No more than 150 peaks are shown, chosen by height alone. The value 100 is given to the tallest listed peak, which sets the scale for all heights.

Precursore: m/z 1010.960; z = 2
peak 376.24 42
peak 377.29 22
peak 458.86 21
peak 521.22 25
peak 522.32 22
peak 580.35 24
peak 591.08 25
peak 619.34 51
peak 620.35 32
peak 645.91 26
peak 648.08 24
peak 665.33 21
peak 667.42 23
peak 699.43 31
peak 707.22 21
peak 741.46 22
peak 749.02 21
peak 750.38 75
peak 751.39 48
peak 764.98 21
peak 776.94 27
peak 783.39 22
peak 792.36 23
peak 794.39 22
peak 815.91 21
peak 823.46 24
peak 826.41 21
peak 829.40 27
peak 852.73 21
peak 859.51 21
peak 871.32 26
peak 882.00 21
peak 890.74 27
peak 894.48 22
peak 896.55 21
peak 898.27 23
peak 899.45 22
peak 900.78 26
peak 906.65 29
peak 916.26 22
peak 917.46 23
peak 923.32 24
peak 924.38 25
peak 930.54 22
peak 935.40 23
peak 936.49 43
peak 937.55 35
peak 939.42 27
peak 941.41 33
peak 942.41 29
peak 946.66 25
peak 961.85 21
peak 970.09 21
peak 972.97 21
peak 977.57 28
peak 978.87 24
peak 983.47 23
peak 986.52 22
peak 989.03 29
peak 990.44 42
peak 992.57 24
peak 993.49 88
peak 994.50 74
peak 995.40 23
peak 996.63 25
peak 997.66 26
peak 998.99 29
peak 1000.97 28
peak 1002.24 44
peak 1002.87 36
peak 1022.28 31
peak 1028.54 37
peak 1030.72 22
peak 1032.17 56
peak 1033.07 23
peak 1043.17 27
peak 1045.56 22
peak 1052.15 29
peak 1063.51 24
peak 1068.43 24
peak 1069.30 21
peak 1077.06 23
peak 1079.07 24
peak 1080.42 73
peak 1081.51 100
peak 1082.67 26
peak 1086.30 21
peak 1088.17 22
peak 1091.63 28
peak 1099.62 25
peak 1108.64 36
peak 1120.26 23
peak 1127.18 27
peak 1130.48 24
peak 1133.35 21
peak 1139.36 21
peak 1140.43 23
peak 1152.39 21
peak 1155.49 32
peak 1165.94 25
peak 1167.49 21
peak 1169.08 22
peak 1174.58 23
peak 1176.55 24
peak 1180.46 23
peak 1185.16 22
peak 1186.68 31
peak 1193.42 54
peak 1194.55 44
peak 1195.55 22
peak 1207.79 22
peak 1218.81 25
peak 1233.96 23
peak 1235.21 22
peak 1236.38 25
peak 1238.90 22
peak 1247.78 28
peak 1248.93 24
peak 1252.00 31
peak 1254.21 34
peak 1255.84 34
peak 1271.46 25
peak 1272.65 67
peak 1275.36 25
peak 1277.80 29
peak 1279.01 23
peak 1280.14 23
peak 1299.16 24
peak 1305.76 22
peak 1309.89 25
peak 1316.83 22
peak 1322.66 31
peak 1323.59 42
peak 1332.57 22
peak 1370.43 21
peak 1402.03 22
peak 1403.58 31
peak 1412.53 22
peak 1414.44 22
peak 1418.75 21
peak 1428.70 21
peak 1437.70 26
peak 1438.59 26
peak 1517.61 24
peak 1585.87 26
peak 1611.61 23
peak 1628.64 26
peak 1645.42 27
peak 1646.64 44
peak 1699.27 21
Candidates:
1. FSSDFDELSGWMNEK[+229.1629], 99%
PTMs: a TMT 6/10/11-plex tag on K15; Intensity explained: 20%; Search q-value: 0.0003; Precursor neutral mass: 2019.905 Da
Fragment matches: 376.24 is y1 +K[+229.1629], 619.34 is y3 +NE, 750.38 is y4 +M, 936.49 is y5 +W, 993.49 is y6 +G, 1080.42 is y7 +S, 1193.42 is y8 +L, 1322.66 is y9 +E, 1437.70 is y10 +D, 941.41 is b8, 1028.54 is b9 +S, 1271.46 is b11 +GW, 1063.51 is y7-NH3, 1176.55 is y8-NH3, 923.32 is b8-H2O, 1628.64 is b14-NH3, 1002.24 is parent-H2O(2+), 751.39 is y4 13C, 1194.55 is y8 13C, 1438.59 is y10 13C

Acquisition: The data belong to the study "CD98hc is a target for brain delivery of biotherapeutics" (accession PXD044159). Source organism: Homo sapiens. Enzymatic digestion was performed using trypsin. These are CID spectra acquired on Orbitrap Fusion. Expect fragment mass errors of up to 0.5 m/z.